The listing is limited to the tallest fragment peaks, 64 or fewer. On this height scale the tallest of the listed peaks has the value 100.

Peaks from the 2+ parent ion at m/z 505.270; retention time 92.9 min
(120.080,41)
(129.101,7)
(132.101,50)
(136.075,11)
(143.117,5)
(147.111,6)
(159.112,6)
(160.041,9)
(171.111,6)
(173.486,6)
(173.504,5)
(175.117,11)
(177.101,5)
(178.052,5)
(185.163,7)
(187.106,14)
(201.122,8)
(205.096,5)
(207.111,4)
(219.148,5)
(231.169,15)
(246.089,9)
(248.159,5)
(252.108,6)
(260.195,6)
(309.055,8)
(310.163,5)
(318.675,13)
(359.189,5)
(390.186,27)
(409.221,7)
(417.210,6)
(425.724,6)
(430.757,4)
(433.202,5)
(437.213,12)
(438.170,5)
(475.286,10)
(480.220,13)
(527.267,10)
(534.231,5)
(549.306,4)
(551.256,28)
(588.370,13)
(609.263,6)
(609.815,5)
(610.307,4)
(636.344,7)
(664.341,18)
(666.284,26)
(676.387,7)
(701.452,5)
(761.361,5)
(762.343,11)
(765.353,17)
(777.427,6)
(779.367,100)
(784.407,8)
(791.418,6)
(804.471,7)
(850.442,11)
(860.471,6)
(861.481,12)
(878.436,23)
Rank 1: LGPSAPNGPSI
Chance of being right: 90%
Also possible: none
Share of listed intensity explained: 15%
Backbone bonds with an ion: 3 of 10
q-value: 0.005
Protein: TSC22 domain family protein 4 (Tsc22d4, Q9EQN3)
Position in protein: 377-387
Precursor neutral mass: 1008.525 Da
Marked peaks: 132.101 (y1), 171.111 (b2), 791.418 (b9), 878.436 (b10), 201.122 (y2-H2O), 143.117 (a2), 850.442 (a10)

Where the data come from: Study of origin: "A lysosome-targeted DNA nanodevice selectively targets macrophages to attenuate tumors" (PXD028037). Species: Mus musculus. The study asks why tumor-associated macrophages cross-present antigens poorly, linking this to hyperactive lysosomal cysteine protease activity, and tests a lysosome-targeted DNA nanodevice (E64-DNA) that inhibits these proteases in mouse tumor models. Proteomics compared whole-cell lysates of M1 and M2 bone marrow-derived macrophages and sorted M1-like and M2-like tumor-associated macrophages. Cells lysed in 4% sodium deoxycholate, reduced with DTT, alkylated with iodoacetamide, trypsin digested overnight, SDC removed by TFA precipitation, desalted on Oasis HLB µElution plate; LC-MS/MS on Orbitrap Fusion Lumos. Digestion enzyme: trypsin. Instrument used: Orbitrap Fusion Lumos. Fragmentation used: HCD.